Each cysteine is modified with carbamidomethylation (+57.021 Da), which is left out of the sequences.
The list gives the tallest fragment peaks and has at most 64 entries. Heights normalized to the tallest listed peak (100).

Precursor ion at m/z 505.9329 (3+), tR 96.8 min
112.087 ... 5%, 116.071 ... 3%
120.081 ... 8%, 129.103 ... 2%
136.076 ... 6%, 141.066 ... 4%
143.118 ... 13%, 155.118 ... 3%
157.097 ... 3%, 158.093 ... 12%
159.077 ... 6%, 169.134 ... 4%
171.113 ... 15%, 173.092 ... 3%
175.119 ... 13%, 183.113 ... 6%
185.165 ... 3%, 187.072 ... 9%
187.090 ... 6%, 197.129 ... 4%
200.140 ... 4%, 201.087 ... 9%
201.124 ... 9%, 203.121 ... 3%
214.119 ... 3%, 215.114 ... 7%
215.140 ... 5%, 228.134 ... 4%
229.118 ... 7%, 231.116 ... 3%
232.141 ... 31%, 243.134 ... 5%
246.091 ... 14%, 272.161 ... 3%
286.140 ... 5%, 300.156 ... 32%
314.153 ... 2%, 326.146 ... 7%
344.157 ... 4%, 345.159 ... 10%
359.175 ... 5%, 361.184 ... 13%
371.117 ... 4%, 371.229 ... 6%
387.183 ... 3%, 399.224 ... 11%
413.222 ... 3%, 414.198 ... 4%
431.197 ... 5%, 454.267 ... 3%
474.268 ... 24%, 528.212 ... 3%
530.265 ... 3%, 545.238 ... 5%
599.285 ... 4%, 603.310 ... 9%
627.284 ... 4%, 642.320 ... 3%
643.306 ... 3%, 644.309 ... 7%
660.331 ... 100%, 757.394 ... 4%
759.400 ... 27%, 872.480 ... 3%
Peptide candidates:
#1 VAEVMNIVGEIEGR, 0.99
Modified residues: none
Formula: C64H110N18O22S
Monoisotopic mass: 1514.7763 Da
Backbone bonds with an ion: 12 of 13
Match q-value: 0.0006
Protein match: Ribose-phosphate pyrophosphokinase (prs, P65236)
Organism: Staphylococcus aureus
Measured neutral mass: 1514.777 Da
Cleavage: one end was not made by the enzyme
Order not fixed by the main ion series: V1-A2
Fragment assignments:
112.087,R-NH3 immonium
129.103,VG-CO internal
143.118,a_2
157.097,VG internal
158.093,y_1-NH3
159.077,GE-CO internal
171.113,b_2
173.092,AE-CO internal
175.119,y_1
187.072,GE internal
200.140,NI-CO internal
201.087,AE internal
201.124,EV-CO internal
203.121,VM-CO internal
215.114,y_2-NH3
215.140,EI-CO internal
228.134,NI internal
229.118,EV internal
231.116,VM internal
232.141,y_2
243.134,EI internal
246.091,MN internal
272.161,a_3
286.140,VGE internal
300.156,b_3
344.157,y_3-NH3
345.159,VMN internal
359.175,MNI internal
361.184,y_3
371.229,a_4
399.224,b_4
431.197,AEVM internal
474.268,y_4
530.265,b_5
603.310,y_5
627.284,b_6-NH3
642.320,y_6-H2O
643.306,y_6-NH3
644.309,b_6
660.331,y_6
757.394,b_7
759.400,y_7
872.480,y_8

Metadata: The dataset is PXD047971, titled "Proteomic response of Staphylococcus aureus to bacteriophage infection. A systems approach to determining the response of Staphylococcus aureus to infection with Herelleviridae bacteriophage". Species: Staphylococcus aureus. Recorded for this sample: strain: SA191REV (sequence type 239); material: cells; medium: LB. The digest was prepared with trypsin. MS instrument: Q Exactive HF.